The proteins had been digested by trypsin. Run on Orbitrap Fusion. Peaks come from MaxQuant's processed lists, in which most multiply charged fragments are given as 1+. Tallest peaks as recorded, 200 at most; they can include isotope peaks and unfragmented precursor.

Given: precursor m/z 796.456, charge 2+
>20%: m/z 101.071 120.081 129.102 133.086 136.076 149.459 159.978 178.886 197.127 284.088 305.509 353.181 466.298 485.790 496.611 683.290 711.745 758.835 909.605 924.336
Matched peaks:
y9: 909.605
b3: 353.181
b6: 683.290
y1-H2O: 129.102
a2: 197.127
imm. Q: 101.071
Plausible peptides:
1. [-17.0265]-QLQDNTPLALALLAK: 60%
Observed mass: 1590.897 Da